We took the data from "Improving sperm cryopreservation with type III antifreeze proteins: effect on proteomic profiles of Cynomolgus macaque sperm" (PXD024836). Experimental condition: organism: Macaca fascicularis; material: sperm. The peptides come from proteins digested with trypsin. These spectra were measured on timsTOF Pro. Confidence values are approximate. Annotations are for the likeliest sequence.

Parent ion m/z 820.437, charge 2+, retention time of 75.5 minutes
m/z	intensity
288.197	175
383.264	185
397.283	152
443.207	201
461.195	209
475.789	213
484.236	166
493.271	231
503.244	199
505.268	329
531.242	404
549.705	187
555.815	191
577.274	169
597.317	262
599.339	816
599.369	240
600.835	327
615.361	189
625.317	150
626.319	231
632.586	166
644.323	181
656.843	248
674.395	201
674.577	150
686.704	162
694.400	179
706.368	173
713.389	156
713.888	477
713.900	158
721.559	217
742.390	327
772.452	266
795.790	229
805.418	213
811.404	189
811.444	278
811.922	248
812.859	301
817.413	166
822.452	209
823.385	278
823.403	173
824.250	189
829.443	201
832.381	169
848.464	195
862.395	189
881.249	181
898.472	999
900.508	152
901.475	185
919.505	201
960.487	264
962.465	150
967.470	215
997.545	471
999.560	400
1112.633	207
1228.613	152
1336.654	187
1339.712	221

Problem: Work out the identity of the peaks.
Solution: 288.197 -> y2; 674.395 -> y5; 811.444 -> y6; 898.472 -> y7; 997.545 -> y8; 555.815 -> y9++; 599.339 -> y10++; 656.843 -> y11++; 713.389 -> y12++; 443.207 -> b4; 742.390 -> b7; 829.443 -> b8; 625.317 -> b6-H2O; 811.404 -> b8-H2O; 811.922 -> precursor-NH3++

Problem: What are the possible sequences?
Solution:
#1 DVIDSLVSHSLWLR	0.99

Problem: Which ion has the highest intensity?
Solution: It is y7 at m/z 898.472: the last 7 residues (SHSLWLR), charge 1+.

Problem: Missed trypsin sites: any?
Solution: No site was missed.